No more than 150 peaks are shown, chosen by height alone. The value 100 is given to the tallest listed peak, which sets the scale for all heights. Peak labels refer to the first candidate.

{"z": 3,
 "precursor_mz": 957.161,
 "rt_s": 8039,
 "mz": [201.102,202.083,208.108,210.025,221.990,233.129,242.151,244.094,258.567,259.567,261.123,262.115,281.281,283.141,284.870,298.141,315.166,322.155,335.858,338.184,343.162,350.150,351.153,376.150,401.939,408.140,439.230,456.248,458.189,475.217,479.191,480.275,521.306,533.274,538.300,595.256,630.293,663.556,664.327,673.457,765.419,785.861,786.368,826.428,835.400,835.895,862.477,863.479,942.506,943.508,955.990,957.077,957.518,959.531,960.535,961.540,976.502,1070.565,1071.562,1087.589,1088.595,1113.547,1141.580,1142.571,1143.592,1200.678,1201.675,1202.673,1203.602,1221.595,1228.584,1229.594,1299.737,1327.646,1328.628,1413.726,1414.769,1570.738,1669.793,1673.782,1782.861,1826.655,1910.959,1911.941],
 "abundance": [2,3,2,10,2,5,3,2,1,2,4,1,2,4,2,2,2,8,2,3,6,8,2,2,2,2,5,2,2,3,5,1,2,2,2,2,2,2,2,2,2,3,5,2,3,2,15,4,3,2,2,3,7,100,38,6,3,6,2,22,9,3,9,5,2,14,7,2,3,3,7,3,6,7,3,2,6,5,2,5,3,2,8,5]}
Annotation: 242.151 int. LQ | 244.094 int. QD | 322.155 a2 | 338.184 y2 | 343.162 int. DVQ | 350.150 b2 | 351.153 b2 M+1 | 439.230 y3 | 456.248 int. QDVL | 458.189 int. DVQD | 479.191 b3 | 480.275 y8^2+ | 521.306 int. PPNLV | 538.300 y4 | 664.327 b10^2+ | 765.419 y6 | 785.861 b12^2+ | 786.368 b12^2+ M+1 | 835.400 b13^2+ | 835.895 b13^2+ M+1 | 862.477 y7 | 863.479 y7 M+1 | 942.506 y8-17 | 943.508 y8-17 M+1 | 959.531 y8 | 960.535 y8 M+1 | 961.540 y8 M+2 | 976.502 b7 | 1070.565 y9-17 | 1071.562 y9-17 M+1 | 1087.589 y9 | 1088.595 y9 M+1 | 1113.547 b8 | 1200.678 y10 | 1201.675 y10 M+1 | 1202.673 y10 M+2 | 1228.584 b9 | 1229.594 b9 M+1 | 1299.737 y11 | 1327.646 b10 | 1414.769 y12 | 1570.738 b12 | 1669.793 b13 | 1782.861 b14 | 1910.959 b15
Peptide call: YWEILRDHDVQDVLQPPNLVTYR
Match probability: 0.99
Monoisotopic mass: 2868.4559 Da | Explained intensity: 75% | Cleavages seen: 16 of 22 | Protein's organism: Leishmania tarentolae | Measured neutral mass: 2868.461 Da

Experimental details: Species in the dataset: Leishmania tarentolae and Trypanosoma cruzi cruzi. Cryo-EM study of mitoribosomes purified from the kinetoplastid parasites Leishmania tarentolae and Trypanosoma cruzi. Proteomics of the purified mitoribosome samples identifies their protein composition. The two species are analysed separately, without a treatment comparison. The proteins underwent trypsin digestion. Data acquired on Q Exactive.